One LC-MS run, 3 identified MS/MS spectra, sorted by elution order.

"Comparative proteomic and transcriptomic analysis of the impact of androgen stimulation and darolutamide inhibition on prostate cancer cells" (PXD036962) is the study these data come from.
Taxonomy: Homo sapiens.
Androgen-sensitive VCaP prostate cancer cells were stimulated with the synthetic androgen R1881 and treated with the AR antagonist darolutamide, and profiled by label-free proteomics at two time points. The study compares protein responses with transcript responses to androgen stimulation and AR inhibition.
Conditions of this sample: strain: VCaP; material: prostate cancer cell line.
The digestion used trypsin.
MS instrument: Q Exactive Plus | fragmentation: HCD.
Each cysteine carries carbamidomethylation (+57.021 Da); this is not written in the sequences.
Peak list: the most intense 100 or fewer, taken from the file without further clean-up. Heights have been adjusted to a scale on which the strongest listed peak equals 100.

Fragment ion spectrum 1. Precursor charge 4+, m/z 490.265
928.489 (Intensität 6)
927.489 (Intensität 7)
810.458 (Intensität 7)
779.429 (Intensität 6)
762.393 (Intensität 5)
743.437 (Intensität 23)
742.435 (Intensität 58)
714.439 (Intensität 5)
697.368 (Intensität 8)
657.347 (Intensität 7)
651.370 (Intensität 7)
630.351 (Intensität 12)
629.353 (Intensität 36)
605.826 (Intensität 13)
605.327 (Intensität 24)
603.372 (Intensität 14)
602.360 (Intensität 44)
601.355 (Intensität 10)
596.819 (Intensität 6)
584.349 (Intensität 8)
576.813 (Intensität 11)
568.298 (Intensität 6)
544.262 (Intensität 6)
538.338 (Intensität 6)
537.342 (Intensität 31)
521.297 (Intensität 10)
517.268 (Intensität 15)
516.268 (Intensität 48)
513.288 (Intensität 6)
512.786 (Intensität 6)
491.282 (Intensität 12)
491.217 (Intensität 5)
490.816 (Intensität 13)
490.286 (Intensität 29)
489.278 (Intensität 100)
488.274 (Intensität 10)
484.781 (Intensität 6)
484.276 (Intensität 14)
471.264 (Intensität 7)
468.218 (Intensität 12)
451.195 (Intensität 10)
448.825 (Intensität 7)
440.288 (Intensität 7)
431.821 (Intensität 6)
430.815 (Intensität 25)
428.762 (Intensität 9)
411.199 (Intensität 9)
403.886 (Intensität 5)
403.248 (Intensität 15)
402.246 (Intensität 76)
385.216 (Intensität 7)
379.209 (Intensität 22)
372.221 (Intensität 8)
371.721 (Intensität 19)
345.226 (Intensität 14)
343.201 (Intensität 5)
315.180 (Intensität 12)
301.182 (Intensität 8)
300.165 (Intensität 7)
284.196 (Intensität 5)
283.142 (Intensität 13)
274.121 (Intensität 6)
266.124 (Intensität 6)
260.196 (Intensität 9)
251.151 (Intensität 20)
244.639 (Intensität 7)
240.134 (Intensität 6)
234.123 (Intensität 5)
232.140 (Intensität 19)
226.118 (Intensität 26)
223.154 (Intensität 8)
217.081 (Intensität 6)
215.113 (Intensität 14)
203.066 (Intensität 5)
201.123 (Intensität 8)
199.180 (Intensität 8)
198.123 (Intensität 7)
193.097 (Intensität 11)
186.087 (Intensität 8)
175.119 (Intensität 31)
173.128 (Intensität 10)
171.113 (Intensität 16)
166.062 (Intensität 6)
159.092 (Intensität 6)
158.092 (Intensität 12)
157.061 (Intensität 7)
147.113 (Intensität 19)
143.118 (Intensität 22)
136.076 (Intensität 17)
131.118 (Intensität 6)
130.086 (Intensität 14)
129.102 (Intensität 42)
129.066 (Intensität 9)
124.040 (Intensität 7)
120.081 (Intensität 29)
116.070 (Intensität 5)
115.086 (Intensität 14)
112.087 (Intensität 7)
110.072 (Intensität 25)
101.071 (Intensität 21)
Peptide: IHQHILPQGQGM[+15.9949]LSGIGR, very strong
Mods: oxidation on M12 | Elemental formula: C84H140N28O24S | Monoisotopic mass: 1957.0316 Da | Explained intensity: 58% | Protein match: Nuclear pore complex protein Nup133 (NUP133, Q8WUM0) | Taxon: Homo sapiens
Peak annotations:
402.246,y4
742.435,b6
516.268,b4
602.360,y6
629.353,b5
175.119,y1
226.118,internal-PQ
110.072,imm H
605.327,b11++
743.437,b6 isotope
379.209,b3
143.118,internal-GI-CO
101.071,imm Q
251.151,b2
371.721,b6++
232.140,y2
171.113,internal-GI
403.248,y4 isotope
517.268,b4 isotope
345.226,y3
484.276,b8++
215.113,y2-NH3
605.826,b11++ isotope
283.142,internal-PQG
315.180,b5++
630.351,b5 isotope
468.218,internal-PQGQG
158.092,y1-NH3
576.813,b10++
488.274,a4
601.355,a5
173.128,internal-LS-CO
411.199,internal-PQGQ
372.221,b6++ isotope
201.123,internal-LS
223.154,a2
186.087,internal-QG
584.349,y6-H2O
471.264,y5-H2O
112.087,imm R-NH3
198.123,internal-PQ-CO
385.216,y4-NH3
596.819,b11-NH3++
484.781,b8++ isotope
266.124,internal-HQ
513.288,b9++ isotope
568.298,b10-NH3++
512.786,b9++
714.439,a6
403.886,b11+++

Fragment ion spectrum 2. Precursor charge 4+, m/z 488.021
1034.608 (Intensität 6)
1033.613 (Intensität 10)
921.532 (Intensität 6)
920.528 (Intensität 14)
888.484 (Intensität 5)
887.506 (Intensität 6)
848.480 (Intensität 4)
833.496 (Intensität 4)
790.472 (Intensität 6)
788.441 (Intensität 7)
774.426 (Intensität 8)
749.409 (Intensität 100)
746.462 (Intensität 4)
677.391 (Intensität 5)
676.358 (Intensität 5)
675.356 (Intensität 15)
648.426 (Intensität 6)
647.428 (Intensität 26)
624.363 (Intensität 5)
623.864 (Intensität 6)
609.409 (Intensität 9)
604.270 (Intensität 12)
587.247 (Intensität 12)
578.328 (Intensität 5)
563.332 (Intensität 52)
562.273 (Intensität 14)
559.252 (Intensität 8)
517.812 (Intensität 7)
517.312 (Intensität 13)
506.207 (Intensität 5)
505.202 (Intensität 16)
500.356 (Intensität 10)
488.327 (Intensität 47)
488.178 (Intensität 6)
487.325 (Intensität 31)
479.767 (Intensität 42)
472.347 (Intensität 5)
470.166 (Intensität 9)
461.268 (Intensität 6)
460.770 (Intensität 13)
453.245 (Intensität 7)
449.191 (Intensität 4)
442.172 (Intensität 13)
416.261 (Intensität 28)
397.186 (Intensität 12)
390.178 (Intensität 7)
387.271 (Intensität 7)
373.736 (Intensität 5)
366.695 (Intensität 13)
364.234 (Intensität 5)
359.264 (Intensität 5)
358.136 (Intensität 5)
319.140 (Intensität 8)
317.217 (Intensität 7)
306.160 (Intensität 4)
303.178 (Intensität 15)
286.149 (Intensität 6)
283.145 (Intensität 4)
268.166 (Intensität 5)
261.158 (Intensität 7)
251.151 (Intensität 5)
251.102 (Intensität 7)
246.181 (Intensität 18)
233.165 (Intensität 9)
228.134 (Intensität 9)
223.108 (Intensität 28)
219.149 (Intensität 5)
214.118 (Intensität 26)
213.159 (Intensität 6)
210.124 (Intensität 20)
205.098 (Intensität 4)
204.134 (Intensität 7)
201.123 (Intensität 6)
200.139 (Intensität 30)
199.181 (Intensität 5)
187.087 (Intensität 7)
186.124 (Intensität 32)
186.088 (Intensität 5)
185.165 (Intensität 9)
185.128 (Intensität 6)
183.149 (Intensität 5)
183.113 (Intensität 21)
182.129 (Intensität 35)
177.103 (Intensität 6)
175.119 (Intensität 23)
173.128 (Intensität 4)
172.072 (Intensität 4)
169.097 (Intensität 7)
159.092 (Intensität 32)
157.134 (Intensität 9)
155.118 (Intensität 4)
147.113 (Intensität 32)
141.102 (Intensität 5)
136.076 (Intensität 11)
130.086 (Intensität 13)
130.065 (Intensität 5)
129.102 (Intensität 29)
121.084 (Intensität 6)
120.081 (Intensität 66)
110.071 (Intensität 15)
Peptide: FGNADVVNVLSSHHLIVK, very strong
Mods: none | Elemental formula: C88H141N25O25 | Monoisotopic mass: 1948.0530 Da | Explained intensity: 30% | Protein match: Ankyrin repeat and LEM domain-containing protein 2 (ANKLE2, Q86XL3) | Taxon: Homo sapiens
Peak annotations:
120.081,imm F
147.113,y1
129.102,y1-H2O
246.181,y2
505.202,b5
110.071,imm H
920.528,y8
517.312,y9++
460.770,y8++
130.086,y1-NH3
604.270,b6
587.247,b6-NH3
1033.613,y9
609.409,y5
319.140,b3
517.812,y9++ isotope
187.087,b2-H2O
390.178,b4
461.268,y8++ isotope
121.084,imm F isotope
623.864,y11++
1034.608,y9 isotope
177.103,a2
921.532,y8 isotope
359.264,y3
624.363,y11++ isotope
373.736,y6++
506.207,b5 isotope
358.136,internal-GNAD
472.347,y4
364.234,internal-HLI
449.191,internal-SSHH
833.496,y7
205.098,b2
746.462,y6
Further peaks fit a co-eluting peptide: QVWFLQR/2 at m/z 488.77, with y1 175.119, b2 228.134, y2 303.178, y3 416.261, y4 563.332, y5 749.409, y6 848.480

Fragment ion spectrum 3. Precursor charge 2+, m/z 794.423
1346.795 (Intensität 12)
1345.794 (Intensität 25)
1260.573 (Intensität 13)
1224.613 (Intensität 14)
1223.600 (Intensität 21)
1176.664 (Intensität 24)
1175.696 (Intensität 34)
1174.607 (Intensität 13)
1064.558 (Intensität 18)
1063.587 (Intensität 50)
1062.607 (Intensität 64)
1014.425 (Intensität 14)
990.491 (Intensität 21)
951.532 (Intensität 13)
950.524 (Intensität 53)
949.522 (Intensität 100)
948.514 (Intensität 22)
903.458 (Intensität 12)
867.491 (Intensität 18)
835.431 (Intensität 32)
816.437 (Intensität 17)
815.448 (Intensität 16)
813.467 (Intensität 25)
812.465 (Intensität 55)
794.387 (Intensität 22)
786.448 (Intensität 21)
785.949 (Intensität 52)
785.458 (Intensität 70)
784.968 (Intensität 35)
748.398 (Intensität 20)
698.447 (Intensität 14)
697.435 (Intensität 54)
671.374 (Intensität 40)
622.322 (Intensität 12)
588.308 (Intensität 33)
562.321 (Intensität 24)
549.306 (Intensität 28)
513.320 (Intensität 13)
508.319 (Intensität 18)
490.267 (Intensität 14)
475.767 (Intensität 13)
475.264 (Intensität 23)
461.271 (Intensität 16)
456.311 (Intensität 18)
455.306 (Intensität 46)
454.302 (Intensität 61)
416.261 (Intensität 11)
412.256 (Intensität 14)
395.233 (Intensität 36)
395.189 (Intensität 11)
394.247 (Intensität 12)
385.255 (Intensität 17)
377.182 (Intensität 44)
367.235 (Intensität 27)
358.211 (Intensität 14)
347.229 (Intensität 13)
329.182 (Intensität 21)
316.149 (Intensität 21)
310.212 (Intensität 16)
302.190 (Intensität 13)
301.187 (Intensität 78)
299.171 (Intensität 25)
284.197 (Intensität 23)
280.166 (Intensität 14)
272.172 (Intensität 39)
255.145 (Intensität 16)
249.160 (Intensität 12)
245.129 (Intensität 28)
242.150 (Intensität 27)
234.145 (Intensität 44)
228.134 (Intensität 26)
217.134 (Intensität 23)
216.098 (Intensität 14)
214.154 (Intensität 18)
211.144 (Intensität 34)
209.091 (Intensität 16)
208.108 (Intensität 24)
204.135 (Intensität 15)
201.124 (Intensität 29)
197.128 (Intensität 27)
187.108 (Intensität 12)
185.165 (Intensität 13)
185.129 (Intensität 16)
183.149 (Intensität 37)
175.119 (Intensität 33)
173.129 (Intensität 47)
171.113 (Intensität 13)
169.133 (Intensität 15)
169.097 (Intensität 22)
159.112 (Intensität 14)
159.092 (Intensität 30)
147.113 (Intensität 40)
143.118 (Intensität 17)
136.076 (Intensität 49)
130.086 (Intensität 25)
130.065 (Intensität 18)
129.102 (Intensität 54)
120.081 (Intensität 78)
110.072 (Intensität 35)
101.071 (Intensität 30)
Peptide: QPVSLDLSWTNISK, very strong
Mods: none | Elemental formula: C71H114N18O23 | Monoisotopic mass: 1586.8304 Da | Explained intensity: 16%
Peak annotations:
129.102,y1-H2O
234.145,y2
147.113,y1
835.431,y7
159.092,imm W
101.071,a1
130.086,y1-NH3
208.108,b2-H2O
562.321,y5
948.514,y8
1223.600,b11-H2O
748.398,y6
209.091,b2-NH3
461.271,y4
1224.613,b11-H2O isotope
347.229,y3
622.322,b6-H2O
395.189,b4-NH3
Further peaks fit a co-eluting peptide: LAVEALSSLDGDLAGR/2 at m/z 793.93, with y1 175.119, b2 185.129, b3 284.197, y4 416.261, y6 588.308, y9 903.458, y10 990.491, y12 1174.607